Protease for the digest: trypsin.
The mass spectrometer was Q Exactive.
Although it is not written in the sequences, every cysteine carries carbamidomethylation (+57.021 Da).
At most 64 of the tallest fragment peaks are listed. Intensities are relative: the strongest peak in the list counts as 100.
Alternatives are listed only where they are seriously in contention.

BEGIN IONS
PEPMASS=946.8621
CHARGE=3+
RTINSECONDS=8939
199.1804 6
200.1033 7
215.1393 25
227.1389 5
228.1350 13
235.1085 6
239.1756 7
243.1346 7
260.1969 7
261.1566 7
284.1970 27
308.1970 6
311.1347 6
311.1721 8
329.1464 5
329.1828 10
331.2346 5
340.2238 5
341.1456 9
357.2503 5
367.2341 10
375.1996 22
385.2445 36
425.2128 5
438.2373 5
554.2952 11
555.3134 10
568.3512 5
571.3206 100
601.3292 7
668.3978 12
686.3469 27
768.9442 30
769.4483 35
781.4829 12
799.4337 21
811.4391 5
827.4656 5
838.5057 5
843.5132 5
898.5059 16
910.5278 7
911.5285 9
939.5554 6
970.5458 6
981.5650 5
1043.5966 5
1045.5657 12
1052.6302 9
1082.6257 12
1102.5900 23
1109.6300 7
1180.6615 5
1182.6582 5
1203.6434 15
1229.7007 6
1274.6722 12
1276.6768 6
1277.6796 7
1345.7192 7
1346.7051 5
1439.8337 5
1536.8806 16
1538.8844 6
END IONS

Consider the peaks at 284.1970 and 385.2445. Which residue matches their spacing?
The step is 101.0475; threonine (T) has residue mass 101.0477 and matches it.

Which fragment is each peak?
261.1566 = y2 +NK | 375.1996 = y3 +N | 571.3206 = y5 +PV | 686.3469 = y6 +D | 799.4337 = y7 +I | 898.5059 = y8 +V | 1045.5657 = y9 +F | 1102.5900 = y10 +G | 1203.6434 = y11 +T | 1274.6722 = y12 +A | 1345.7192 = y13 +A | 284.1970 = b3 +GLL | 385.2445 = b4 +T | 939.5554 = b10 | 1052.6302 = b11 +L | 554.2952 = y5-NH3 | 367.2341 = b4-H2O | 357.2503 = a4 | 200.1033 = internal AQ | 215.1393 = internal LT | 243.1346 = internal LE | 311.1347 = internal EAQ-H2O | 311.1721 = internal PVN | 329.1464 = internal EAQ | 425.2128 = internal PVNN | 555.3134 = internal PGTSLV

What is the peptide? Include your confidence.
GLLTPGTSLVLLEAQAATGFVIDPVNNK (prob. 0.99)

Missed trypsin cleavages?
None present.